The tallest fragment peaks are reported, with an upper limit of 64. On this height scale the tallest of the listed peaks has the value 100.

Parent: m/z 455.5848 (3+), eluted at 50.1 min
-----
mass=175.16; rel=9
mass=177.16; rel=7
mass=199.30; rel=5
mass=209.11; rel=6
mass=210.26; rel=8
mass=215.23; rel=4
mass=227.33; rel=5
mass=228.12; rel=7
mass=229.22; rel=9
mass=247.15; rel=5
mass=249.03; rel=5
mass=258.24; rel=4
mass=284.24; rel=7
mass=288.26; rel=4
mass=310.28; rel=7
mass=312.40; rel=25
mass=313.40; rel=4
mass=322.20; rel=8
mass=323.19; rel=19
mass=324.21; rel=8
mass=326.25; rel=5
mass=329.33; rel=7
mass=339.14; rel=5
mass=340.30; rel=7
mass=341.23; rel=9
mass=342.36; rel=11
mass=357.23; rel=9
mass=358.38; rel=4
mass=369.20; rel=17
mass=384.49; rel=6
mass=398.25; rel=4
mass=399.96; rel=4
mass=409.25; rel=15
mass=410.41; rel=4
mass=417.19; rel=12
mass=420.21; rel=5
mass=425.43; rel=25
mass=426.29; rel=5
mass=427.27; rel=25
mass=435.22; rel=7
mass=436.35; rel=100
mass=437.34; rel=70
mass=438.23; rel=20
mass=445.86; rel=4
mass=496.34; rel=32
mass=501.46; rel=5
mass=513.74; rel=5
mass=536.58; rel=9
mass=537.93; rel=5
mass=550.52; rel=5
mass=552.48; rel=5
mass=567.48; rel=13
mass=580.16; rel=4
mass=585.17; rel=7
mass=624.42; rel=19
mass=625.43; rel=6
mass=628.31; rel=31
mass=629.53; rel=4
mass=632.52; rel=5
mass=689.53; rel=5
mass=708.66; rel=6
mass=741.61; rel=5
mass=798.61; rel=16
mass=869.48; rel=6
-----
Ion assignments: 175.16 y_1 +R; 312.40 y_2 +H; 425.43 y_3 +L; 496.34 y_4 +A; 567.48 y_5 +A; 624.42 y_6 +G; 369.20 y_7++ +L; 628.31 b_5; 741.61 b_6 +L; 798.61 b_7 +G; 399.96 b_7++; 869.48 b_8 +A; 426.29 y_3 isotope; 625.43 y_6 isotope
Best candidate: [Carbamidomethyl]-GRLEDLGAALHR
Confidence in the match: very weak
Other candidates: GRLE[Carbamidomethyl]DLGAALHR - very weak; GRLED[Carbamidomethyl]LGAALHR - very weak
Neutral mass: 1363.733 Da

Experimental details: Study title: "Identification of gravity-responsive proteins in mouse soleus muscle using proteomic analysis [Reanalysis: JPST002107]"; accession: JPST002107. Material from Mus musculus was analysed. Proteolytic enzyme: trypsin. The data come from LTQ Orbitrap Elite. Low-resolution MS/MS; allow 0.5 m/z on fragment masses.